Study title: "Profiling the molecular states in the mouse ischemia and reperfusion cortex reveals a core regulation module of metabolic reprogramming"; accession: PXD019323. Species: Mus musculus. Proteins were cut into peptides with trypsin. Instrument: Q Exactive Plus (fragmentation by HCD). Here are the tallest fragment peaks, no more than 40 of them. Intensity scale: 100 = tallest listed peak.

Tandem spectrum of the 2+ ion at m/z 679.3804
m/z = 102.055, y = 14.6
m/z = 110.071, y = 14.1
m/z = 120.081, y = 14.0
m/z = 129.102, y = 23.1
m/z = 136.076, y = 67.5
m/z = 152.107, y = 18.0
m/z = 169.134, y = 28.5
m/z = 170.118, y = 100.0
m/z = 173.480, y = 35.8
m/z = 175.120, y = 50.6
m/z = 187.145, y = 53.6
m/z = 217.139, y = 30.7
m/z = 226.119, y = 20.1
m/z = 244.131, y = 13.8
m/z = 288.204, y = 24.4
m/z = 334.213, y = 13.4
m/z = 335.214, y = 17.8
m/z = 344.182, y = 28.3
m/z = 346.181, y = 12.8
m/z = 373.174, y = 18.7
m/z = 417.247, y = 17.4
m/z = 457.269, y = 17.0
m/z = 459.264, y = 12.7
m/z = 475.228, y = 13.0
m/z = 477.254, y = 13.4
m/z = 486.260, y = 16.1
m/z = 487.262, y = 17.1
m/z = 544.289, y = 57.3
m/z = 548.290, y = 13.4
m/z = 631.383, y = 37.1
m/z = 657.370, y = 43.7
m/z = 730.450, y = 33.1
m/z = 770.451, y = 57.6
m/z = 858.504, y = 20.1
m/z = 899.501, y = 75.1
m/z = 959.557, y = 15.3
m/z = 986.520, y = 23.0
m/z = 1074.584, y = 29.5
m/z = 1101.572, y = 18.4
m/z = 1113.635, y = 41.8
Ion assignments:
175.12,y1
487.26,y4
544.29,y5
657.37,y6
770.45,y7
899.50,y8
1113.64,y9
459.26,b3
217.14,a2
457.27,K[hydroxyisobutyryl]EI internal
102.06,Imm-E
Assignment: IMK[hydroxyisobutyryl]EILGSPQR
P(correct): 90%
Chemical formula: C59H104N16O18S; Mass error: +2.0 ppm; Share of listed intensity explained: 36%; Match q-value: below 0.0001; Source protein: Brefeldin A-inhibited guanine nucleotide-exchange protein 3 (Arfgef3, Q3UGY8); Organism: Mus musculus; Observed mass: 1356.746 Da